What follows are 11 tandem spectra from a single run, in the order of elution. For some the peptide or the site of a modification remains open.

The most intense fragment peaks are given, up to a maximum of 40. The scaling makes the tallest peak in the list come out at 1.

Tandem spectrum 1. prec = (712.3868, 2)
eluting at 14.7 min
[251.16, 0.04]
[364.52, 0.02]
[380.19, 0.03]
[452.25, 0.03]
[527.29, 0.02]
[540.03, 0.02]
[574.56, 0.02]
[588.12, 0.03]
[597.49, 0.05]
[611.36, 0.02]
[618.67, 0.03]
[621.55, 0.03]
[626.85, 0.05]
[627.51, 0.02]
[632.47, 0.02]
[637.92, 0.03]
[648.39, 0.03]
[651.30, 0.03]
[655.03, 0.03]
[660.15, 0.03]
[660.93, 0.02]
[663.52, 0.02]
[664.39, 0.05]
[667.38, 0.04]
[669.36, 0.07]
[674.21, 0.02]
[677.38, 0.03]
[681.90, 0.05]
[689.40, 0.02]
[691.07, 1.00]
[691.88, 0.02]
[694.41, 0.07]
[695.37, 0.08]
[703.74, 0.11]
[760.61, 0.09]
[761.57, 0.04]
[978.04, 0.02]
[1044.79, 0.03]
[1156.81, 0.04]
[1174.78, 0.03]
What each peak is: 703.74 [prec-H2O 2+], 760.61 [y7], 664.39 [b5], 251.16 [b2], 1156.81 [y10-NH3], 1044.79 [y9], 380.19 [b3], 663.52 [y6]
Peptide matches:
- LHELK(+43.01)PSEGSRK (35%)
Observed mass: 1422.759 Da

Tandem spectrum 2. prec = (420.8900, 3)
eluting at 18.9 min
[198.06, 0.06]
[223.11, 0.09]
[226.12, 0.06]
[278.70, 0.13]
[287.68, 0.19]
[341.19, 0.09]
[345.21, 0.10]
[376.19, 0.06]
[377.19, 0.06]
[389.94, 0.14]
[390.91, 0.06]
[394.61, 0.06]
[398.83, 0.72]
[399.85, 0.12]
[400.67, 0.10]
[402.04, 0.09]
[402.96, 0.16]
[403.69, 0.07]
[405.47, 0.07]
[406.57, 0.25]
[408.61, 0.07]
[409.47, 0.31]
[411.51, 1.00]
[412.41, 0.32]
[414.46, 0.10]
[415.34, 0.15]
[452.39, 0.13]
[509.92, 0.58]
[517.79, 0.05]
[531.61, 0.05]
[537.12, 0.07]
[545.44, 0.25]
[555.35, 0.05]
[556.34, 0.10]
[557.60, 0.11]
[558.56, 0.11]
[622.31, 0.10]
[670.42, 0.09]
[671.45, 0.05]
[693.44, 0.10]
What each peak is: 509.92 [y9 2+], 545.44 [y10 2+], 287.68 [y5 2+], 452.39 [y8 2+], 345.21 [y6 2+], 223.11 [y4 2+], 402.04 [y7 2+], 341.19 [b3-NH3], 408.61 [b7 2+], 226.12 [b2-NH3], 555.35 [b5-NH3]
Peptide matches:
- (+43.01)-KADTLDEARAK (55%)
- K(+43.01)ADTLDEARAK (35%)
The peaks do not settle the modification site.
Observed mass: 1259.648 Da

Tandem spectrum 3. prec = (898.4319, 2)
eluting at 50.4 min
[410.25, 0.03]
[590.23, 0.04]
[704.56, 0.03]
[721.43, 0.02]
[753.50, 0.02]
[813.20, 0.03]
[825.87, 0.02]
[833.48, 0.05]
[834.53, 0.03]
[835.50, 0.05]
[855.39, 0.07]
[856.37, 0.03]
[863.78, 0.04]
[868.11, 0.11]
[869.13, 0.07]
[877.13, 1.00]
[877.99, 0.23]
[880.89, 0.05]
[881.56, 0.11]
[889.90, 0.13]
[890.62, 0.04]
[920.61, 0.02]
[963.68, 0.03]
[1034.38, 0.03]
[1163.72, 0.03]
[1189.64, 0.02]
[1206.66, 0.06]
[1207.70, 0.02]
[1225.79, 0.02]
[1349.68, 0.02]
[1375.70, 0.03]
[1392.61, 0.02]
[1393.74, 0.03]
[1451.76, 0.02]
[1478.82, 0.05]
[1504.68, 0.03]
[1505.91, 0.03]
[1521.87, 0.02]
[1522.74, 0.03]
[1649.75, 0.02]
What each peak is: 1206.66 [b9], 833.48 [y6], 590.23 [y4], 834.53 [b6], 963.68 [b7], 1504.68 [b11-NH3], 1522.74 [b11 13C], 1521.87 [b11], 1189.64 [b9-NH3], 1207.70 [b9 13C], 1392.61 [b10], 1649.75 [b12], 721.43 [b5]
Peptide matches:
- YRTK(+43.01)EIENEWEQK (65%)
- (+43.01)-YRTKEIENEWEQK (25%)
The peaks do not settle the modification site.
Observed mass: 1794.849 Da

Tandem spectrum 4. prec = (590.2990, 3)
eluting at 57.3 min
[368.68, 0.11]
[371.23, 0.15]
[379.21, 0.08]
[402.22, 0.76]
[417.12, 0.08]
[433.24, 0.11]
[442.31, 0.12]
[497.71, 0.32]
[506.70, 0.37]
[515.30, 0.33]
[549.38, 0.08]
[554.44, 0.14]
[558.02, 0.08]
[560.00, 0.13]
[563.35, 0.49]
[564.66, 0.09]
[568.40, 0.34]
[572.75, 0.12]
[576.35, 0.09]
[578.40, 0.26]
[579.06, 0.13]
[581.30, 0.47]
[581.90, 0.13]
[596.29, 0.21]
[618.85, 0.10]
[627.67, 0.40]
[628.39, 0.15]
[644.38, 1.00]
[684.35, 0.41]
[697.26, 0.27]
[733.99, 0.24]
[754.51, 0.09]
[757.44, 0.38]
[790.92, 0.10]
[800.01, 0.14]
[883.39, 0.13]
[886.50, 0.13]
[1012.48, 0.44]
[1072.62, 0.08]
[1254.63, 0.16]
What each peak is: 644.38 [y6], 402.22 [y4], 563.35 [b10 2+], 1012.48 [b9], 684.35 [b12 2+], 627.67 [b11 2+], 757.44 [y7], 506.70 [b9 2+], 515.30 [y5], 497.71 [b9-H2O 2+], 697.26 [b6], 578.40 [y11-H2O 2+ or b5-H2O], 596.29 [b5], 1254.63 [b11], 371.23 [b3], 554.44 [b10-H2O 2+], 883.39 [b8], 886.50 [y8], 442.31 [b8 2+], 433.24 [b8-H2O 2+], 618.85 [b11-H2O 2+], 1072.62 [y10], 379.21 [y7 2+]
Peptide matches:
- (+43.01)-GRNPQTGEEIEIPASK (80%)
Observed mass: 1767.875 Da

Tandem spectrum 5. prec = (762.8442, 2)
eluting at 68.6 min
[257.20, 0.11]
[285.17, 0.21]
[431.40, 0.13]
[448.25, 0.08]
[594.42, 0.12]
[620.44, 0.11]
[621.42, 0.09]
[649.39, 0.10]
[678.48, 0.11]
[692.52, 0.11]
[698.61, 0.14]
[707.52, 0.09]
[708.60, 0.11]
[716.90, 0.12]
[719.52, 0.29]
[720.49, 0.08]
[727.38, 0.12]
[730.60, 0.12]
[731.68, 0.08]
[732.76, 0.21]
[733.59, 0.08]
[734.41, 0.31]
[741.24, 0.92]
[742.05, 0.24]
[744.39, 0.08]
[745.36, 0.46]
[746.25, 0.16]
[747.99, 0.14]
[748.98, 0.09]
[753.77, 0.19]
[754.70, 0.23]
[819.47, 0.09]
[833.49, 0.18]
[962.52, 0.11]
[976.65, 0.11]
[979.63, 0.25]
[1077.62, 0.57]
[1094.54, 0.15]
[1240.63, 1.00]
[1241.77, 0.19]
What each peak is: 1240.63 [y11], 1077.62 [y10], 734.41 [y7], 285.17 [b2], 753.77 [prec-H2O 2+], 1241.77 [y11 13C], 833.49 [y8], 431.40 [b3-NH3], 962.52 [y9], 976.65 [b8], 257.20 [a2], 620.44 [y6], 448.25 [b3]
Peptide matches:
- (+57.02)-NLYDEVNADESAK (60%)
Observed mass: 1523.674 Da

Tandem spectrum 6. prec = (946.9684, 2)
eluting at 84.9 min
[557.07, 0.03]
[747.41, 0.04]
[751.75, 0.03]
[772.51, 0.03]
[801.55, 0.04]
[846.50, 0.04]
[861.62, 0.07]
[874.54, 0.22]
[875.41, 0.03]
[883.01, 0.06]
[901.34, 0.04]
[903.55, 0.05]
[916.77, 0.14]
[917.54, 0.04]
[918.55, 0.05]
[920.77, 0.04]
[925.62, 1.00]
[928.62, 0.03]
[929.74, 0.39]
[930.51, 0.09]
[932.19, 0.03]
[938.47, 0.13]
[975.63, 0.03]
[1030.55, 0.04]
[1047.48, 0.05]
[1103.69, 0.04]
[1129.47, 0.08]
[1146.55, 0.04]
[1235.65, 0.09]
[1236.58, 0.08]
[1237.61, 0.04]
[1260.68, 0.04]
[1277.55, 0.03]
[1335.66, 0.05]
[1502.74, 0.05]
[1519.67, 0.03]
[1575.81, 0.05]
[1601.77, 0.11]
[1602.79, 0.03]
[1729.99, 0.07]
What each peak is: 1601.77 [b13-NH3], 1129.47 [b9-NH3], 1729.99 [b14-NH3], 1502.74 [b12-NH3], 1047.48 [b8], 918.55 [b7], 1146.55 [b9], 747.41 [y6], 901.34 [b7-NH3], 1030.55 [b8-NH3], 846.50 [y7], 1260.68 [b10-NH3], 1277.55 [b10], 975.63 [y8], 772.51 [b6-NH3], 1519.67 [b12], 1602.79 [b13-NH3 13C]
Peptide matches:
- (+43.01)-RQENFAEEVMNQVKK (30%)
Observed mass: 1891.922 Da

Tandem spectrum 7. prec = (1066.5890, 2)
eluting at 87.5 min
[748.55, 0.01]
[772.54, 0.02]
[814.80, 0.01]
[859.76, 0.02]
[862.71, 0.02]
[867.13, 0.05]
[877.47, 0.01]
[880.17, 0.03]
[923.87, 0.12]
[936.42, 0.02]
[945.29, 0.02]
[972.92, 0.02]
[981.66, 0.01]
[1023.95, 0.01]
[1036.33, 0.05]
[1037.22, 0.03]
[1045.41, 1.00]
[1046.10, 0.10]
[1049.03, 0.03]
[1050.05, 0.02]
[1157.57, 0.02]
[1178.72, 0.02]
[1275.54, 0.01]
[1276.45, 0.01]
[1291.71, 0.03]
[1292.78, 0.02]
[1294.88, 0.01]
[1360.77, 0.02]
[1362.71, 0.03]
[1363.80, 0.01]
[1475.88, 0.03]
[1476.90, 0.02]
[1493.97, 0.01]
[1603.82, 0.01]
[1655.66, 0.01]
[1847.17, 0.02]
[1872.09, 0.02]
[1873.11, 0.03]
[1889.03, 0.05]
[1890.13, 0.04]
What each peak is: nothing assigned
Peptide matches: no confident match
Observed mass: 2131.163 Da

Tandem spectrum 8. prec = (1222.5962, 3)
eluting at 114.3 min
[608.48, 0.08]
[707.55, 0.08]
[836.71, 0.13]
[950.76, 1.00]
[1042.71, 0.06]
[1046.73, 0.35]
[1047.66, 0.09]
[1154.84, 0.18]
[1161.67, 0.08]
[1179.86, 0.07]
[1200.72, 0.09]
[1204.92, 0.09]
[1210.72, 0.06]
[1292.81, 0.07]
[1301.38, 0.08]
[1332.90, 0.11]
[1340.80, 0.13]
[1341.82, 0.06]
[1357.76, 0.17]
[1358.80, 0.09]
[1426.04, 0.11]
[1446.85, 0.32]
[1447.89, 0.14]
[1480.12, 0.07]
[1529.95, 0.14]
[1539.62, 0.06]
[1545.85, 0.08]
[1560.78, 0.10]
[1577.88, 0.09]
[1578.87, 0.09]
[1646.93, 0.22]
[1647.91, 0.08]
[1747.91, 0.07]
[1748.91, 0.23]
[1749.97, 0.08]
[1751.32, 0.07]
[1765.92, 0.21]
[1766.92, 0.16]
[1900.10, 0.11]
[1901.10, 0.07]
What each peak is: 950.76 [y18 2+], 1046.73 [y9], 1446.85 [y13], 1748.91 [b16-NH3], 1646.93 [y15], 1765.92 [b16], 1154.84 [y22 2+], 1357.76 [b12], 1766.92 [b16 13C], 1447.89 [y13 13C], 1340.80 [b12-NH3], 836.71 [y7], 1332.90 [y12], 1426.04 [y27 2+], 1900.10 [y18], 1560.78 [b14-NH3], 1047.66 [y9 13C], 1578.87 [b14 13C], 1577.88 [b14], 707.55 [y6], 1647.91 [y15 13C], 1301.38 [b25-H2O 2+], 1749.97 [b16-NH3 13C], 608.48 [y5], 1545.85 [y14], 1161.67 [y10], 1480.12 [b28 2+], 1901.10 [y18 13C], 1179.86 [y33 3+], 1747.91 [b16-H2O], 1341.82 [b12-NH3 13C], 1539.62 [y29 2+]
Peptide matches:
- QVAC(+57.02)ENISDRAIGYGMPGVTVNGNDPLEVYQAVK at M+1 (60%)
- QVAC(+57.02)ENISDRAIGYGMPGVTVN(+0.98)GNDPLEVYQAVK (20%)
The extra dalton could be deamidation or an isotope peak.
Observed mass: 3664.767 Da (M+1 peak)

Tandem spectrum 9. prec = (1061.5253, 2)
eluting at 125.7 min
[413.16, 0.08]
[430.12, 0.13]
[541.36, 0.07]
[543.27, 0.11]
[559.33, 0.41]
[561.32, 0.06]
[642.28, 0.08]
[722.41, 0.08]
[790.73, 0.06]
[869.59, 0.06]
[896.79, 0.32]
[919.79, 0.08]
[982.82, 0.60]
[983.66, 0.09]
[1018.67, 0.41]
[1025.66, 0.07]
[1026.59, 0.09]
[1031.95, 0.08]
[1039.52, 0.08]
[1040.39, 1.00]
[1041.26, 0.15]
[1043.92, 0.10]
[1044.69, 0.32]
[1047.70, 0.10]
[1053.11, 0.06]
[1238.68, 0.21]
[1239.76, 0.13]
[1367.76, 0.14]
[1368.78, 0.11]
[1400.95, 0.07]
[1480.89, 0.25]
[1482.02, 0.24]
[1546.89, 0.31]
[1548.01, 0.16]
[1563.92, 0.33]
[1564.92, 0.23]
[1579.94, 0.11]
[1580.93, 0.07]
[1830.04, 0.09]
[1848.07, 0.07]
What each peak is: 982.82 [y17 2+], 559.33 [y5], 1563.92 [b13], 896.79 [y15 2+], 1546.89 [b13-NH3], 1480.89 [y12], 1482.02 [y12 13C], 1564.92 [b13 13C], 1238.68 [y10], 1548.01 [b13-NH3 13C], 1367.76 [y11], 430.12 [b4], 1239.76 [y10 13C], 1579.94 [y13], 1368.78 [y11 13C], 543.27 [b5], 1830.04 [b16-NH3], 413.16 [b4-NH3], 642.28 [b6], 722.41 [y6], 1025.66 [y8], 1400.95 [b12], 541.36 [y5-H2O], 1580.93 [y13 13C], 790.73 [y13 2+], 869.59 [y7]
Peptide matches:
- (+43.01)-DGDVLVLENVRFYPGEEK (85%)
Modified residues: carbamylation on the N-terminus
Observed mass: 2121.036 Da

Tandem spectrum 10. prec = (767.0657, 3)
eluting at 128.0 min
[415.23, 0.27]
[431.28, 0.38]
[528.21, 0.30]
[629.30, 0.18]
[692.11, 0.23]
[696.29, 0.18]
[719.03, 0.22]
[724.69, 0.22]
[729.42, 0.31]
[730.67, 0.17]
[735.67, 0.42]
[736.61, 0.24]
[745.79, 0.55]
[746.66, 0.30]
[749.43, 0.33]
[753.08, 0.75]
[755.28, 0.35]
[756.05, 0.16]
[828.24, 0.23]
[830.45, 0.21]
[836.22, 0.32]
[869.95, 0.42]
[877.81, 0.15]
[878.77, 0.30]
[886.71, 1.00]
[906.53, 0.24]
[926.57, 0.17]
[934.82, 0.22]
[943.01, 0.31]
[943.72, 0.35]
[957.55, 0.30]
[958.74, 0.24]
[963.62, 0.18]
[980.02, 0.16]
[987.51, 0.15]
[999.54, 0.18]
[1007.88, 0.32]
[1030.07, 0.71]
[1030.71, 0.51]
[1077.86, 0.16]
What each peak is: 886.71 [y17 2+], 735.67 [y14 2+], 431.28 [y4], 836.22 [y16 2+], 1007.88 [y19 2+], 943.01 [y18 2+], 729.42 [y7], 878.77 [b16 2+], 957.55 [y9], 528.21 [b4], 415.23 [b3], 692.11 [y13 2+], 830.45 [b7], 963.62 [b18 2+], 629.30 [b5]
Peptide matches:
- (+43.01)-ELEITNSSPTNIEVNALGINK (90%)
Modified residues: carbamylation on the N-terminus
Observed mass: 2298.175 Da

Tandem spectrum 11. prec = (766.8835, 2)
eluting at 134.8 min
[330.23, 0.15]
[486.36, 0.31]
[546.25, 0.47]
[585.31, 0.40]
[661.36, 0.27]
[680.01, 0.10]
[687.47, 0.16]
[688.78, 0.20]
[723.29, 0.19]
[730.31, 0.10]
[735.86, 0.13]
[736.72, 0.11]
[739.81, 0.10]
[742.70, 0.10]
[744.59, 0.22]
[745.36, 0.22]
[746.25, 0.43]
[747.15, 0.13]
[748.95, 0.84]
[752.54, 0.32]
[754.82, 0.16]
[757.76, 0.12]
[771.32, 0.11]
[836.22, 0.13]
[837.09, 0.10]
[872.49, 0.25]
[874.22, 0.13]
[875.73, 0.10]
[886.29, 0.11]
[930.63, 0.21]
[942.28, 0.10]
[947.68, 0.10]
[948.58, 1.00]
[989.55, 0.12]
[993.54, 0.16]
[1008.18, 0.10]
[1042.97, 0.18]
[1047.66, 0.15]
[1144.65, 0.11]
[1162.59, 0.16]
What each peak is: 948.58 [y9], 546.25 [y6], 585.31 [b5], 486.36 [b4], 661.36 [y7], 872.49 [b7], 745.36 [y8-NH3], 1162.59 [y11], 1047.66 [y10], 757.76 [prec-H2O 2+], 771.32 [b6], 1144.65 [y11-H2O]
Peptide matches:
- (+43.01)-LTLDVWTDGSTGPK (90%)
Modified residues: carbamylation on the N-terminus
Observed mass: 1531.752 Da

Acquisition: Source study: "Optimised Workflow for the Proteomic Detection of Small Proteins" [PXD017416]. Sample from Bacillus subtilis subsp. subtilis str. 168. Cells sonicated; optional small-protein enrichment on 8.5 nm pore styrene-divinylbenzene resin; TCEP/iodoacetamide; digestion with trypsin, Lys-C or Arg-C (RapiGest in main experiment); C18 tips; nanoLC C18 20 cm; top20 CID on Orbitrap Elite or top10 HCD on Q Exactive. Sample conditions: strain: 168 trp+; material: cells; extract: Lys-C digest; method: LTQ Orbitrap Elite, CID. Protease: trypsin. The experiment used CID for fragmentation. Fragment masses are of low resolution, good to about 0.5 m/z.